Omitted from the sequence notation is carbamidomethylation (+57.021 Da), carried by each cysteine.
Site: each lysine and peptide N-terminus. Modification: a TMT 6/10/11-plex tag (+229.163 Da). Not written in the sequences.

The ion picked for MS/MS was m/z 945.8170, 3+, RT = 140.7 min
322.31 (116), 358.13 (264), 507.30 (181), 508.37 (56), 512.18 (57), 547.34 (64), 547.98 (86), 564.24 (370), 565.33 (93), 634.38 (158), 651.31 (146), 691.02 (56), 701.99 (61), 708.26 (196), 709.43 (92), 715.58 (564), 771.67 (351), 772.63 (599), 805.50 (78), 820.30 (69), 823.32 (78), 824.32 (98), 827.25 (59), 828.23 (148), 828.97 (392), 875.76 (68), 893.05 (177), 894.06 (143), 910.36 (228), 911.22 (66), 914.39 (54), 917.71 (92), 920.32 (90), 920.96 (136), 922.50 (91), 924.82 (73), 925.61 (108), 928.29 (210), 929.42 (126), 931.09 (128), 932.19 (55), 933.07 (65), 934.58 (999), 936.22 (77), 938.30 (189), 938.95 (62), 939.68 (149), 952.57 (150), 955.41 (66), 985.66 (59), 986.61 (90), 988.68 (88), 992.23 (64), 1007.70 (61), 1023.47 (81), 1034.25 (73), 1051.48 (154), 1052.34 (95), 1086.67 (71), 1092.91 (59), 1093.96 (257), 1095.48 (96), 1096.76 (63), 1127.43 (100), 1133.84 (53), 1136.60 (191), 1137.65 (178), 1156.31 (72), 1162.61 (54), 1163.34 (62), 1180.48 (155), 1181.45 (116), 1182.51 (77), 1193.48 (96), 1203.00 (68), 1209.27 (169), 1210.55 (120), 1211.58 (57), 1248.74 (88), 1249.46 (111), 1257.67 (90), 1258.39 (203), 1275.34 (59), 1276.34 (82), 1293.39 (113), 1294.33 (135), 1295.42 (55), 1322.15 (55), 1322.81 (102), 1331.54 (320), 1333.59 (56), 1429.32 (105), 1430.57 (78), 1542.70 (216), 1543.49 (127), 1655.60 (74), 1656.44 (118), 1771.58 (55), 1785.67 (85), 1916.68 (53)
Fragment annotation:
507.30,y4
564.24,y5 +G
651.31,y6 +S
708.26,y7 +G
823.32,y8 +D
938.30,y9 +D
1051.48,y10 +L
1180.48,y11 +E
358.13,b1 +Q
952.57,b7
1023.47,b8 +A
547.98,b9++ +A
715.58,b12++ +DGY
1542.70,b13 +I
771.67,b13++
893.05,b15++ +LE
1092.91,b19++
1136.60,b20++ +S
1193.48,b22++ +GG
1257.67,b23++ +Q
1331.54,b24++ +F
920.32,y9-H2O
1163.34,y11-NH3
934.58,b7-H2O
1322.15,b24-H2O++
1248.74,b23-H2O++ or b11-H2O
508.37,y4 isotope
565.33,y5 isotope
709.43,y7 isotope
1052.34,y10 isotope
1181.45,y11 isotope
Ranked matches: {"QPPLSTVAADGYILELDDGSGGQFR": 0.99}
Elemental formula: C122[13C]4H196N31[15N]O42
Calculated mass: 2834.4289 Da
Error: +0.1 ppm
Matched intensity: 44%
Backbone bonds with an ion: 17 of 24
Precursor neutral mass: 2834.429 Da
Residues whose order the peaks leave open: P2-V7, D10-Y12

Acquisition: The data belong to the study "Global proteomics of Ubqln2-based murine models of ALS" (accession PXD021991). The study covers Homo sapiens and Mus musculus. Experimental condition: material: hippocampus; tmt channels: Ubqln2 knockout and wild type littermates mixed; method: TMT10-plex SPS-MS3, Orbitrap Fusion; fraction: 1. The protease used was trypsin. Ions fragmented via CID. The fragment scans are low resolution (about ±0.5 m/z).